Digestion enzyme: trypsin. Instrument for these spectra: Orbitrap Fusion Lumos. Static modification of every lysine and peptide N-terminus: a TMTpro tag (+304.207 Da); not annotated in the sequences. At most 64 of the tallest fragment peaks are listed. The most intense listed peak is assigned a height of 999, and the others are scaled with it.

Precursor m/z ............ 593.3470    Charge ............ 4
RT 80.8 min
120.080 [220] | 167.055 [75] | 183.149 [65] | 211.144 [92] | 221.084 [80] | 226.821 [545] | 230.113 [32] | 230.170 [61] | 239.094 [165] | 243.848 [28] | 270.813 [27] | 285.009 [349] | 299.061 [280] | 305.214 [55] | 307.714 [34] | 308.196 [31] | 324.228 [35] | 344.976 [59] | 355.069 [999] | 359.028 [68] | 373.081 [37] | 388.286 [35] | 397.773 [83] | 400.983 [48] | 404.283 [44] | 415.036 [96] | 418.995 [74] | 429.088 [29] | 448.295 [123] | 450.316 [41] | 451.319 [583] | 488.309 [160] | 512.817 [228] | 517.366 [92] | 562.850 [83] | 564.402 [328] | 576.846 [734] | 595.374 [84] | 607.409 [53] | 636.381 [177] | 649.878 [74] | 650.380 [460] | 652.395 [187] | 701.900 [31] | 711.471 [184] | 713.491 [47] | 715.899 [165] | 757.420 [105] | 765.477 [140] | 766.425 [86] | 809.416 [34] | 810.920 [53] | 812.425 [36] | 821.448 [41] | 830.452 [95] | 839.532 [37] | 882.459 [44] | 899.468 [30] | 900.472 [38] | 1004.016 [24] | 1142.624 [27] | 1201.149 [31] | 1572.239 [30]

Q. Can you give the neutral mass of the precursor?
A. Subtract 1.00728 from the m/z and multiply the result by 4: 2369.359 Da.

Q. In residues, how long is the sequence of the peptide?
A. 12 residues in total.

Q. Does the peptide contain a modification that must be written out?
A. None to report.

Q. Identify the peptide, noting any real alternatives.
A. GKTEQFMTQFLK
Estimated probability: 0.99

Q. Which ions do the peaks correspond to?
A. F immonium 120.080; int. TQ 230.113; whole tag 305.214; b_2 2+ 397.773; b_3 2+ 448.295; y_1 451.319; b_4 2+ 512.817; y_2 564.402; b_5 2+ 576.846; b_6 2+ 650.380; y_3 711.471; b_7 2+ 715.899; b_8-H2O 2+ 757.420; b_8 2+ 766.425; b_9-H2O 2+ 821.448; b_9 2+ 830.452; y_4 839.532

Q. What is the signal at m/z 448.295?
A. m/z 448.295 is assigned as b_3 2+, that is, the first 3 residues (GKT), charge 2+.

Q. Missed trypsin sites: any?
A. 1 altogether: after K2.